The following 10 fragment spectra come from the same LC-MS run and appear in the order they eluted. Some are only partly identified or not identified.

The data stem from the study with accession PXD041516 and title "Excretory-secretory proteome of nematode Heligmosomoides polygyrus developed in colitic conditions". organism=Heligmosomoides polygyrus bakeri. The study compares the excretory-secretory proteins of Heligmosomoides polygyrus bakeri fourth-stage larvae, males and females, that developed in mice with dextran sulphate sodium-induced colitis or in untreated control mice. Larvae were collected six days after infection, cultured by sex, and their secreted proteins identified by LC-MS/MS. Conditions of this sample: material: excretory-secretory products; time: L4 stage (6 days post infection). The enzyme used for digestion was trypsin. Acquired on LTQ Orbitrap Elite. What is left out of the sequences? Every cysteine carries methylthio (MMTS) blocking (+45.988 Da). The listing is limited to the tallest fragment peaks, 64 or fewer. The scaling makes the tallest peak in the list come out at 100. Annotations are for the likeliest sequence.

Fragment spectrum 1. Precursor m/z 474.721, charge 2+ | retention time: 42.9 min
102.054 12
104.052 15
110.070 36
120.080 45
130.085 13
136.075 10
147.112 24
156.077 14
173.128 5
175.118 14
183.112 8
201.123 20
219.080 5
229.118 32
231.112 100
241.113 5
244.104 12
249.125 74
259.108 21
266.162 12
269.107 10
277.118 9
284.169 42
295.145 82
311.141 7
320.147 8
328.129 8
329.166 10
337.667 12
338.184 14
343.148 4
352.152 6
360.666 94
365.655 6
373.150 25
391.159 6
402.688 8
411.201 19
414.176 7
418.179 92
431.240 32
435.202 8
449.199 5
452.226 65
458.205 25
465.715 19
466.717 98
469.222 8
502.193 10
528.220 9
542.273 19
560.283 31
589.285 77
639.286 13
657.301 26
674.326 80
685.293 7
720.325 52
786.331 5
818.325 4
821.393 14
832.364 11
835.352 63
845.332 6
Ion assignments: y1 = 175.118, y2 = 338.184, y3 = 452.226, y4 = 589.285, y4++ = 295.145, y5 = 720.325, y5++ = 360.666, y6 = 835.352, y6++ = 418.179, b2 = 229.118, y3-NH3 = 435.202, y5-NH3++ = 352.152, y6-NH3 = 818.325, a2 = 201.123, precursor-H2O++ = 465.715, internal MH-CO = 241.113, internal MH = 269.107, imm(M) = 104.052, imm(H) = 110.070, imm(Y) = 136.075
Likeliest peptide: LDMHNYR, probability 99%

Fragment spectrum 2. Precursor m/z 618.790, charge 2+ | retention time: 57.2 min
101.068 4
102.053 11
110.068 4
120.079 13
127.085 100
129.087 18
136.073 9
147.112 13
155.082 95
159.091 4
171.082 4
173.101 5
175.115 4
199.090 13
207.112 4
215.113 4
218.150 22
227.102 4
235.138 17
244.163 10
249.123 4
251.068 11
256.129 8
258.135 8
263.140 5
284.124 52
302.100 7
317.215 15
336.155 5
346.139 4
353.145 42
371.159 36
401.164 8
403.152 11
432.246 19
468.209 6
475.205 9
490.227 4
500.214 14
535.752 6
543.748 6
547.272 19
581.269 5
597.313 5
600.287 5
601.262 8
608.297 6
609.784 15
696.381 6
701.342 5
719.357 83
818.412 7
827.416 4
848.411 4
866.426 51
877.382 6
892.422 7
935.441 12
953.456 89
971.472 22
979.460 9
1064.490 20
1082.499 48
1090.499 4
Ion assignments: y1 = 147.112, y2 = 218.150, y3 = 317.215, y4 = 432.246, y5 = 547.272, y7 = 719.357, y8 = 866.426, y9 = 953.456, y10 = 1082.499, b2 = 155.082, b3 = 284.124, b4 = 371.159, y7-H2O = 701.342, y8-H2O = 848.411, y9-H2O = 935.441, y10-H2O = 1064.490, b4-H2O = 353.145, b5-H2O = 500.214, b6-H2O = 601.262, a2 = 127.085, a3 = 256.129, precursor-H2O++ = 609.784, internal FT = 249.123, internal ADD = 302.100, internal SFT = 336.155, internal ADDV = 401.164, imm(F) = 120.079
Likeliest peptide: (+26)-GAESFTADDVAK, probability 90%

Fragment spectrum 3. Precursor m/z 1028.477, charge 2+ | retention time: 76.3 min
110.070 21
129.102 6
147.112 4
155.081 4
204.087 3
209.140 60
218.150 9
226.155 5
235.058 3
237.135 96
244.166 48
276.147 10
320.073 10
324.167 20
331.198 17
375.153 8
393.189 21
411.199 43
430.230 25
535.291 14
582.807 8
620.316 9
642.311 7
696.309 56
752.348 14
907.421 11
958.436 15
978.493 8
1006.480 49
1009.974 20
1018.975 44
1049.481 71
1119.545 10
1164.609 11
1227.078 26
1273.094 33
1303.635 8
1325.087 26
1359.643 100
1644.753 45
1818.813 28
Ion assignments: y1 = 147.112, y2 = 244.166, y3 = 331.198, y6 = 752.348, y9 = 1049.481, y12 = 1359.643, y15 = 1644.753, y17 = 1818.813, b2 = 237.135, b3 = 324.167, b4 = 411.199, b7 = 696.309, b9 = 907.421, b10 = 1006.480, y1-H2O = 129.102, y2-H2O = 226.155, b4-H2O = 393.189, a2 = 209.140, precursor-H2O++ = 1018.975, internal PG = 155.081, imm(H) = 110.070
Likeliest peptide: HVSSPGMPNVPAEYEESPK via the M+1 peak, probability 99%

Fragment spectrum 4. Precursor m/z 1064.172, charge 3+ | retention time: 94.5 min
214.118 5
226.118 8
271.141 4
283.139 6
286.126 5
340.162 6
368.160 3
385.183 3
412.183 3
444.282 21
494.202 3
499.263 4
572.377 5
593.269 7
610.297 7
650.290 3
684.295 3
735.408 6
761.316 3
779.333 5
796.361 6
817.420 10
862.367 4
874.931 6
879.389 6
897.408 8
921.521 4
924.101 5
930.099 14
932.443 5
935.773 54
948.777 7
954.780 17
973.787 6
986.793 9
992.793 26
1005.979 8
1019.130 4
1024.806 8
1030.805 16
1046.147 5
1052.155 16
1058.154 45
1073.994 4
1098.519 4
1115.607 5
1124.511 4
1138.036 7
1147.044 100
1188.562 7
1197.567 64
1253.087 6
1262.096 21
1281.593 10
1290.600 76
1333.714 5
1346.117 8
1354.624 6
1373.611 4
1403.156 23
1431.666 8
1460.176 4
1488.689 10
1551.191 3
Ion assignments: y4 = 444.282, y5 = 572.377, y7 = 921.521, y9 = 1115.607, y11 = 1333.714, y13++ = 817.420, y14++ = 874.931, y15++ = 932.443, y16++ = 1005.979, y18++ = 1098.519, y19++ = 1147.044, y20++ = 1197.567, y21++ = 1262.096, y22++ = 1290.600, y23++ = 1354.624, y24++ = 1403.156, y25++ = 1431.666, y26++ = 1460.176, y26+++ = 973.787, y27++ = 1488.689, y27+++ = 992.793, y28+++ = 1030.805, b2 = 214.118, b3 = 271.141, b5 = 385.183, b7 = 610.297, b9 = 796.361, b10 = 897.408, b25++ = 1373.611, y19-H2O++ = 1138.036, y20-H2O++ = 1188.562, y21-H2O++ = 1253.087, y22-H2O++ = 1281.593, y23-NH3++ = 1346.117, b5-NH3 = 368.160, b7-NH3 = 593.269, b8-NH3 = 650.290, b9-NH3 = 779.333, b10-H2O = 879.389, precursor-NH3+++ = 1058.154, internal PQ = 226.118, internal GPQ = 283.139, internal GGPQ = 340.162, internal PQGE = 412.183
Likeliest peptide: VNGGGPQGETPANFDDYHAFGHWYKPTVK via the M+1 peak, probability 99%

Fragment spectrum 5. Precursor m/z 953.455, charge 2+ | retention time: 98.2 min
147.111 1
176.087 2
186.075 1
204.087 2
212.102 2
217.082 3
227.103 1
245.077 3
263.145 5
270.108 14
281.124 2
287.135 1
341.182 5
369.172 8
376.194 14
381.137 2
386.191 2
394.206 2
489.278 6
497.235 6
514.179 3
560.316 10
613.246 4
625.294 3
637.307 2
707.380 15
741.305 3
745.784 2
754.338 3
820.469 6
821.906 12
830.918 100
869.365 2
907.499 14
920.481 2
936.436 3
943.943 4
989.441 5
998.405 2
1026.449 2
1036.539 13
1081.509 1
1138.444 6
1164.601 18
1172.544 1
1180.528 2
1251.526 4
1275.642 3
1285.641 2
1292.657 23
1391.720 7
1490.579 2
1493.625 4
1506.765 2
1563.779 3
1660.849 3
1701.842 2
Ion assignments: y3 = 376.194, y4 = 489.278, y5 = 560.316, y6 = 707.380, y7 = 820.469, y8 = 907.499, y9 = 1036.539, y10 = 1164.601, y11 = 1292.657, y12 = 1391.720, y13 = 1506.765, y14 = 1563.779, y15++ = 830.918, b2 = 245.077, b5 = 514.179, b6 = 613.246, b7 = 741.305, b8 = 869.365, b9 = 998.405, y11-NH3 = 1275.642, y15-H2O++ = 821.906, b4-H2O = 381.137, a2 = 217.082, precursor-H2O++ = 943.943, internal EP = 227.103, internal PGD = 270.108, internal PGDVQ = 497.235, internal PGDVQQ = 625.294
Likeliest peptide: DEPGDVQQESIFAINSR via the M+1 peak, probability 99%

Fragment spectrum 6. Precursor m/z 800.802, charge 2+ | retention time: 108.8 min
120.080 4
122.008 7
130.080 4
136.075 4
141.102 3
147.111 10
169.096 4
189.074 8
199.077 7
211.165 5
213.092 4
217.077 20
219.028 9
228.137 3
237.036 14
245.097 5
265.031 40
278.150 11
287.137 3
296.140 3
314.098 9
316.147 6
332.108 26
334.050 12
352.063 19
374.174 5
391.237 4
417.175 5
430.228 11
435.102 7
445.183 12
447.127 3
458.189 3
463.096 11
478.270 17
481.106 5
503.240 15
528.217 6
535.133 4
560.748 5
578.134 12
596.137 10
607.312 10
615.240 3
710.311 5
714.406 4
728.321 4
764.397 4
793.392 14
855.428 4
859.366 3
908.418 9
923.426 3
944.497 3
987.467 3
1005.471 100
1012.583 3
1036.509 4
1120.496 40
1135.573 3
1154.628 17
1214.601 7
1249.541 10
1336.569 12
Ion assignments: y1 = 147.111, y2 = 278.150, y3 = 391.237, y4 = 478.270, y5 = 607.312, y6 = 793.392, y7 = 908.418, y8 = 1005.471, y8++ = 503.240, y9 = 1120.496, y9++ = 560.748, y10 = 1249.541, y11 = 1336.569, b2 = 265.031, b3 = 352.063, b4 = 481.106, b5 = 596.137, y8-H2O = 987.467, b3-H2O = 334.050, b4-H2O = 463.096, a1 = 122.008, a2 = 237.036, internal DSE-H2O = 314.098, internal DSE = 332.108, internal PDWQ(deam)S = 615.240, internal PDWQ(deam)SL = 728.321
Likeliest peptide: CDSEDPDWQ(deam)SLMK, probability 99%

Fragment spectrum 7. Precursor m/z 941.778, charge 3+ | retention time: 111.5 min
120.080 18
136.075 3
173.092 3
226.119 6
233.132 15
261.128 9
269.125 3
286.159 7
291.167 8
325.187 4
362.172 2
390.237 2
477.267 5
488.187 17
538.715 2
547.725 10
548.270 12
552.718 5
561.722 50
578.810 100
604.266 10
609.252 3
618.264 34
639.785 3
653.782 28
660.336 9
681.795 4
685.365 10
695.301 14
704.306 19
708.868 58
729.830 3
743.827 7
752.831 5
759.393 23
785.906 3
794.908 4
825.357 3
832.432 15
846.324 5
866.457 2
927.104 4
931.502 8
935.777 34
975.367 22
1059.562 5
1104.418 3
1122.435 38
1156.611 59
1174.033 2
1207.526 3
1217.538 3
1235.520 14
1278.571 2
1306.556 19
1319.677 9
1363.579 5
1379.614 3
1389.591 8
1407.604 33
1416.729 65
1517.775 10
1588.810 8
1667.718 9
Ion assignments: y3 = 291.167, y4 = 390.237, y5 = 477.267, y7 = 685.365, y8 = 832.432, y9 = 931.502, y10 = 1059.562, y11 = 1156.611, y11++ = 578.810, y12 = 1319.677, y12++ = 660.336, y13 = 1416.729, y13++ = 708.868, y14 = 1517.775, y14++ = 759.393, y15 = 1588.810, y15++ = 794.908, b8 = 846.324, b9 = 975.367, b9++ = 488.187, b10 = 1122.435, b10++ = 561.722, b11 = 1235.520, b11++ = 618.264, b12 = 1306.556, b12++ = 653.782, b13 = 1407.604, b13++ = 704.306, b14++ = 752.831, b15 = 1667.718, b21++ = 1174.033, y15-H2O++ = 785.906, b2-NH3 = 269.125, b10-H2O = 1104.418, b10-H2O++ = 552.718, b13-H2O = 1389.591, b13-H2O++ = 695.301, b14-H2O++ = 743.827, b15-H2O++ = 825.357, a11 = 1207.526, a13 = 1379.614, precursor-H2O+++ = 935.777, internal AT = 173.092, internal PQ = 226.119, internal PQV = 325.187, internal TPY = 362.172, imm(F) = 120.080, imm(Y) = 136.075
Likeliest peptide: ERPAGCGEEFLATPYPQVFHASVGSK, probability 75%

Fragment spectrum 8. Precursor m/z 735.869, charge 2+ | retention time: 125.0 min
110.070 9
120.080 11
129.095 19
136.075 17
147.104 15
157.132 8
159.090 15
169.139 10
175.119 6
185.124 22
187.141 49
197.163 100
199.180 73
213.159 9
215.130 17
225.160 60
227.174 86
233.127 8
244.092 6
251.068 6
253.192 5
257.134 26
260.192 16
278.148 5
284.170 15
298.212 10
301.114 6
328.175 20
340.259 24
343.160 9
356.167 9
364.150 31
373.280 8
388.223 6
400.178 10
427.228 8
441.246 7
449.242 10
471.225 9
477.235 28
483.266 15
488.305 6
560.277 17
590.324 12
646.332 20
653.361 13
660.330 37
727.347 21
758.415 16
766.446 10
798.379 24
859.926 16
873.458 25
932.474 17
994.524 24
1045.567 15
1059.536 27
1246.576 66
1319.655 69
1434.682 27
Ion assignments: y2 = 278.148, y7 = 727.347, y8 = 798.379, y12 = 1246.576, b2 = 225.160, b3 = 388.223, b5 = 560.277, a2 = 197.163, imm(F) = 120.080, imm(Y) = 136.075
Likeliest peptide: (+26)-VVYDGLASGGFTMK, probability 40%

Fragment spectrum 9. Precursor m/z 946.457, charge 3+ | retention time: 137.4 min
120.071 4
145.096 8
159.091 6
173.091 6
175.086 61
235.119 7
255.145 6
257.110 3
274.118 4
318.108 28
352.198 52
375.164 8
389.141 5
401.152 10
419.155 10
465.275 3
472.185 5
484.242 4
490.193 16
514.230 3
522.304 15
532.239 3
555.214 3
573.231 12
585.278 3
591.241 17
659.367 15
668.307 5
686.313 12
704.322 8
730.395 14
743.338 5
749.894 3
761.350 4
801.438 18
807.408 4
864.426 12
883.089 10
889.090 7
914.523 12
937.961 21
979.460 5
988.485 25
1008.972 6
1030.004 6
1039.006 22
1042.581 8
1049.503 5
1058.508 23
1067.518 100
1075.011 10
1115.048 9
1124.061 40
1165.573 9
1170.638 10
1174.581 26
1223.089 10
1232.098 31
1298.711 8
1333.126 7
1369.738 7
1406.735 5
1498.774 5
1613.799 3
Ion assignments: y2 = 255.145, y3 = 352.198, y4 = 465.275, y5 = 522.304, y6 = 659.367, y7 = 730.395, y8 = 801.438, y9 = 914.523, y10 = 1042.581, y11 = 1170.638, y12 = 1298.711, y13 = 1369.738, y14 = 1498.774, y14++ = 749.894, y15 = 1613.799, y15++ = 807.408, y16++ = 864.426, y17++ = 937.961, y18++ = 988.485, y19++ = 1039.006, y20++ = 1067.518, y21++ = 1124.061, y22++ = 1174.581, y23++ = 1232.098, y24++ = 1333.126, y24+++ = 889.090, b2 = 173.091, b3 = 375.164, b4 = 490.193, b5 = 591.241, b6 = 704.322, b7 = 761.350, y19-H2O++ = 1030.004, y20-H2O++ = 1058.508, y21-H2O++ = 1115.048, y22-H2O++ = 1165.573, y23-H2O++ = 1223.089, b4-H2O = 472.185, b5-H2O = 573.231, b6-H2O = 686.313, b7-H2O = 743.338, a2 = 145.096, internal PH = 235.119, internal AW(ox) = 274.118, internal W(ox)D = 318.108, internal W(ox)DT = 419.155, internal W(ox)DTL = 532.239, imm(W) = 159.091
Likeliest peptide: TAW(ox)DTLGTTFNDEAQQQLAAHGLPHV, probability 90%

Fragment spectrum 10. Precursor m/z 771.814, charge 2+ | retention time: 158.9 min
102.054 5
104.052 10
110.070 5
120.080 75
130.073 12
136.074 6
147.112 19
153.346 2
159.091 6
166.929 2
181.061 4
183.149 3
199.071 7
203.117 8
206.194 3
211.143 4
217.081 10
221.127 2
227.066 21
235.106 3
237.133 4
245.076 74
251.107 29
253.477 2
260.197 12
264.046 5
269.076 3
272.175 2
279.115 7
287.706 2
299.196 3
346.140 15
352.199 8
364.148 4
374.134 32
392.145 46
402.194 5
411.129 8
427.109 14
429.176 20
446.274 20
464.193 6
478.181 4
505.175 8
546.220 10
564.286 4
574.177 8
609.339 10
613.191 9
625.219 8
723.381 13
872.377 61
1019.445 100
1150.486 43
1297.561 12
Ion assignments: y1 = 147.112, y2 = 260.197, y3 = 446.274, y4 = 609.339, y5 = 723.381, y6 = 872.377, y7 = 1019.445, y8 = 1150.486, y9 = 1297.561, b2 = 245.076, b3 = 392.145, b2-H2O = 227.066, b3-H2O = 374.134, b4-H2O = 505.175, a1 = 102.054, a2 = 217.081, a3 = 364.148, internal CN = 264.046, internal FM = 279.115, internal CNY = 427.109, internal NYW = 464.193, internal FCNY = 574.177, internal CNYW = 613.191, imm(M) = 104.052, imm(F) = 120.080, imm(Y) = 136.074, imm(W) = 159.091
Likeliest peptide: EDFMFCNYWIK via the M+1 peak, probability 90%